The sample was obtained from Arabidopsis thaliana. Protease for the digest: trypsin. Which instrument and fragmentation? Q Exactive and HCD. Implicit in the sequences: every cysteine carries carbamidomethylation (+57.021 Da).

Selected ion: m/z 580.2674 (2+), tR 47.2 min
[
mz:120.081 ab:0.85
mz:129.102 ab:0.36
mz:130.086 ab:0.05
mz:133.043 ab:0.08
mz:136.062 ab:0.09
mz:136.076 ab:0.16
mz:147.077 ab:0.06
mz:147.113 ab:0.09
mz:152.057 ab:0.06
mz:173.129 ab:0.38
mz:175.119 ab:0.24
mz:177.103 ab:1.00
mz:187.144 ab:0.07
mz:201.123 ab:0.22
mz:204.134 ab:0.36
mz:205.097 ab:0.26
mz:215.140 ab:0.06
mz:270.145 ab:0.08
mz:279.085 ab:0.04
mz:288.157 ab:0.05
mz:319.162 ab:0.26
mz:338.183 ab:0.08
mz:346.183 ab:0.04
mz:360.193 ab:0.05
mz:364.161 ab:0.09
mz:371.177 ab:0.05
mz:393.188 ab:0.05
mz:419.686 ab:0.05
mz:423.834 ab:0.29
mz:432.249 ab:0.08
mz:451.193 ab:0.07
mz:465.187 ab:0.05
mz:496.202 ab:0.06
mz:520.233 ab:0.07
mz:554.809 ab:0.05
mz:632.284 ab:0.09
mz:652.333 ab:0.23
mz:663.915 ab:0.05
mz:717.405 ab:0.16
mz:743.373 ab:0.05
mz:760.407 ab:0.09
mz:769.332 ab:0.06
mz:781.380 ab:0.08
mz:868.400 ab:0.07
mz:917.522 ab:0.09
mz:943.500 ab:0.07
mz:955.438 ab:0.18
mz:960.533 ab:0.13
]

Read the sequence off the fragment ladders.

At charge 2+, a precursor m/z of 580.2674 gives a neutral mass of 1158.520 Da.

The y-ion series, read from the C-terminus, with a start of 19.018 (water plus a proton):
y1 147.113: +128.095 = K
y2 204.134: +57.021 = G
y3 319.162: +115.028 = D
y4 432.249: +113.087 = L/I
y6 652.333: +220.084 = possibly G + Y (order not shown)
y7 781.380: +129.047 = E
y8 868.400: +87.020 = S
y9 955.438: +87.038 = S
Gap between the last y ion and the whole peptide (MH+): 204.09 = possibly F + G (order not shown)

What the steps support is [204.09]SSE[220.084]LDGK; they leave the rest open. Read L as L or I.

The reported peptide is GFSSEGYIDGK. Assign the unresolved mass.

- GF: calculated 204.090, observed 204.09
- GY: calculated 220.085, observed 220.084
The peptide's calculated mass is 1158.519 Da.

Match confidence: confident, 99%
Fragment ions: F immonium (120.08), y1-H2O (129.10), y1-NH3 (130.09), Y immonium (136.08), y1 (147.11), a2 (177.10), y2 (204.13), b2 (205.10), y3 (319.16), y4 (432.25), y6 (652.33), y7 (781.38), y8 (868.40), y9 (955.44)